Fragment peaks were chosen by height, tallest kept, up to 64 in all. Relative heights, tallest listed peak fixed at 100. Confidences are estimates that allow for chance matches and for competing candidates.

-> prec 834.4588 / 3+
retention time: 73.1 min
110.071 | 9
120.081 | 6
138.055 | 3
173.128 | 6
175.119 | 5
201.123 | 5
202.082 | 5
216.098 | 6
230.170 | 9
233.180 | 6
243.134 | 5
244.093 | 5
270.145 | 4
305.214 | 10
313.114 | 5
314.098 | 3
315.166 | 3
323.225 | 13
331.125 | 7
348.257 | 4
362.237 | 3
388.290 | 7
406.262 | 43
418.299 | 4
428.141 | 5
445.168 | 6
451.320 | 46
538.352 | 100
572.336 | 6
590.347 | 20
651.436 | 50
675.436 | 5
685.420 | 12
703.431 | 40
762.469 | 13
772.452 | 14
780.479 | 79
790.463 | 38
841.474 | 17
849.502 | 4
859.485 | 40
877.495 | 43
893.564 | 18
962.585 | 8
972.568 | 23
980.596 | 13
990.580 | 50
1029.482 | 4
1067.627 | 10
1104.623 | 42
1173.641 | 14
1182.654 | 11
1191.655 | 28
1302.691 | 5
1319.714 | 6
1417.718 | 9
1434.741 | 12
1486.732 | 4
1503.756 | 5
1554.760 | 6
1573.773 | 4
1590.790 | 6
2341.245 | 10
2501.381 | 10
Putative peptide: (tmtpro)-TPSLSSLNSQDSSIEISK(tmtpro), very strong
PTMs: a TMTpro tag on the N-terminus and a TMTpro tag on K18; Calculated mass: 2500.3518 Da; Matched intensity: 87%; Source protein: Kinase D-interacting substrate of 220 kDa (Kidins220, Q9EQG6); Protein positions: 1349-1366; Measured neutral mass: 2500.355 Da; Residues whose order the peaks leave open: P2-S3
Labelled peaks:
110.071 | 9 unknown
120.081 | 6 unknown
138.055 | 3 unknown
173.128 | 6 int(SL-CO)
175.119 | 5 unknown
201.123 | 5 int(SL)
202.082 | 5 int(NS)
216.098 | 6 int(SQ)
230.170 | 9 unknown
233.180 | 6 unknown
243.134 | 5 int(IE)
244.093 | 5 int(QD)
270.145 | 4 unknown
305.214 | 10 whole tag
313.114 | 5 int(SQD-H2O)
314.098 | 3 unknown
315.166 | 3 int(SLN)
323.225 | 13 unknown
331.125 | 7 int(SQD)
348.257 | 4 unknown
362.237 | 3 unknown
388.290 | 7 unknown
406.262 | 43 b1
418.299 | 4 unknown
428.141 | 5 unknown
445.168 | 6 int(NSQD)
451.320 | 46 y1
538.352 | 100 y2
572.336 | 6 b3-H2O
590.347 | 20 b3
651.436 | 50 y3
675.436 | 5 a4
685.420 | 12 b4-H2O
703.431 | 40 b4
762.469 | 13 y4-H2O
772.452 | 14 b5-H2O
780.479 | 79 y4
790.463 | 38 b5
841.474 | 17 unknown
849.502 | 4 a6
859.485 | 40 b6-H2O
877.495 | 43 b6
893.564 | 18 y5
962.585 | 8 y6-H2O
972.568 | 23 b7-H2O
980.596 | 13 y6
990.580 | 50 b7
1029.482 | 4 unknown
1067.627 | 10 y7
1104.623 | 42 b8
1173.641 | 14 b9-H2O
1182.654 | 11 y8
1191.655 | 28 b9
1302.691 | 5 b10-NH3
1319.714 | 6 b10
1417.718 | 9 b11-NH3
1434.741 | 12 b11
1486.732 | 4 unknown
1503.756 | 5 b12-H2O
1554.760 | 6 unknown
1573.773 | 4 unknown
1590.790 | 6 b13-H2O
2341.245 | 10 unknown
2501.381 | 10 unknown

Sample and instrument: organism=Rattus norvegicus. The sample: material: hippocampus; time: aged (70 weeks old at start); tmt mix: ethanol gavage and water gavage rats; fraction: 2. Proteins were subjected to digestion with trypsin. Measurements were performed with Q Exactive HF as the instrument.